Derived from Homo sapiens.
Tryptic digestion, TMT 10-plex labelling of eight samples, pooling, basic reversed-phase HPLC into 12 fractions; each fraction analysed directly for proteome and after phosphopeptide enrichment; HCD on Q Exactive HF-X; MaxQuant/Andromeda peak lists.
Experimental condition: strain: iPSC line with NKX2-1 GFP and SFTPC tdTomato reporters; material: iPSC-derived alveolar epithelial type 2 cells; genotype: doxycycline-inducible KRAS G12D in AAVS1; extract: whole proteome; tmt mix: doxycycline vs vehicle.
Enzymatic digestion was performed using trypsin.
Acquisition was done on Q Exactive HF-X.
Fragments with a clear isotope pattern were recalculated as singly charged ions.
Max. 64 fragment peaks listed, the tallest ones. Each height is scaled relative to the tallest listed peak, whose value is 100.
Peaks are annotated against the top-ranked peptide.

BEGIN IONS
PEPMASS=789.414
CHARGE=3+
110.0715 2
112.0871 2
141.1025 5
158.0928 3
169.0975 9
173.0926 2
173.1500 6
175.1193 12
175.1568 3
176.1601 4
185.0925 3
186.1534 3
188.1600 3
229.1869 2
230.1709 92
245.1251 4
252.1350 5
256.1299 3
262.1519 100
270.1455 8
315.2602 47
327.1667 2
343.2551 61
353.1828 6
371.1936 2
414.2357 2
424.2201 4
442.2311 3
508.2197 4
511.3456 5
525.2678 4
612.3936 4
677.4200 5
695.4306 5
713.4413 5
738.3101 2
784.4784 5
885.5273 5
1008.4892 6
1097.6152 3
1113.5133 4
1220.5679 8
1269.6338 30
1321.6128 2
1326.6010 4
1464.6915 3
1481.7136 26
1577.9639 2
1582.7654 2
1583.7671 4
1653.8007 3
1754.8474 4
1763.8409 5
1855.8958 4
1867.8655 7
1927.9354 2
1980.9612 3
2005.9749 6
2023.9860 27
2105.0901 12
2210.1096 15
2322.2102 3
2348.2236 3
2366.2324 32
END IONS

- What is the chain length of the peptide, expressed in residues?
  18 amino acid residues.

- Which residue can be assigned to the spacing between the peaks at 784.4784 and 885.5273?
  A residue mass of 101.0477, that of threonine (T), matches the observed gap of 101.0489.

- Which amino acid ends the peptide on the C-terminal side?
  Residue: arginine (R).

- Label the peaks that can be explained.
  112.09 = imm(R-NH3); 141.10 = int. PA-CO; 158.09 = y1-NH3+; 169.10 = int. PA; 173.09 = int. AT; 175.12 = y1+; 230.17 = cleaved tag; 245.13 = y2-NH3+; 252.14 = int. PAT-H2O; 262.15 = y2+; 270.15 = int. PAT; 315.26 = a1+; 343.26 = b1+; 371.19 = int. PATT; 442.23 = int. PATTA; 508.22 = y4+; 511.35 = b3+; 612.39 = b4+; 695.43 = b5-H2O+; 713.44 = b5+; 738.31 = y6+; 784.48 = b6+; 885.53 = b7+; 1097.62 = b9+; 1269.63 = y9+; 1464.69 = y11-NH3+; 1481.71 = y11+; 1582.77 = y12+; 1583.77 = y12+ isotope; 1653.80 = y13+; 1754.85 = y14+; 1855.90 = y15+; 2005.97 = y17-H2O+; 2023.99 = y17+; 2105.09 = b16+; 2366.23 = prec+

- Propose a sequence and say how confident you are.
  (+229.16)-LPATTATPDSSK(+229.16)TEMDSR (confident, 99%)

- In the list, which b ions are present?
  b1, b3, b4, b5, b6, b7, b9 and b16.

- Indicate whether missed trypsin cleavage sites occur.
  1: after K12.

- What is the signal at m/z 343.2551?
  The peak at m/z 343.2551 comes from b1+, that is, the first residue (L), charge 1+.